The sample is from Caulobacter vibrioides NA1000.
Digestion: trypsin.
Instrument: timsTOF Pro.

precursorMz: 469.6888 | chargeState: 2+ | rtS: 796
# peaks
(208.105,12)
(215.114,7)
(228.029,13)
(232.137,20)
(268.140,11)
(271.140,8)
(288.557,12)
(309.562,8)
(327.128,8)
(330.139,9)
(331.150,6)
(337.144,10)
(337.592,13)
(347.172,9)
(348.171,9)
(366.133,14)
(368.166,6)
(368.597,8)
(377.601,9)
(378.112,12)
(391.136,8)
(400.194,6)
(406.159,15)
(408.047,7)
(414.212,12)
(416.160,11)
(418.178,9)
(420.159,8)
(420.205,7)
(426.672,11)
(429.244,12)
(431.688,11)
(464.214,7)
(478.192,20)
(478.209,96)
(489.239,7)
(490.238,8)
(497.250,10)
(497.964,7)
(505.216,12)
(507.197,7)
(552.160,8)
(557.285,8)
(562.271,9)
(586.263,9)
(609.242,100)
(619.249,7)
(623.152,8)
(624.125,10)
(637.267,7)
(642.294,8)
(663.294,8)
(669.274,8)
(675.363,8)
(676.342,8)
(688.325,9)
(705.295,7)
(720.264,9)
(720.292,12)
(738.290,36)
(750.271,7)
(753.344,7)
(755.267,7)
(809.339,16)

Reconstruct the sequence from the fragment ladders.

The precursor at m/z 469.6888, charge 2+, has a neutral mass of 937.363 Da.

y ladder, starting at 19.018 for water plus a proton, read from the C-terminus:
y2 232.137: +213.119 = a gap that fits G + R, or N + V (order open)
y3 347.172: +115.035 = D
y4 478.209: +131.037 = M
y5 609.242: +131.033 = M
y6 738.290: +129.048 = E
y7 809.339: +71.049 = A
Final y -> MH+: 129.03 = E

From these steps alone: EAEMMD<gap 213.119>.

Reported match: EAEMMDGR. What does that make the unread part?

213.119 = GR (calculated 213.123)
Peptide mass: 937.363 Da (calculated).

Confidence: very strong
Identified fragments:
ion	m/z
y2	232.137
y3	347.172
y4	478.209
y5	609.242
y6	738.290
y7	809.339
y2-NH3	215.114
y3-NH3	330.139
y6-H2O	720.292
int(MMD)	378.112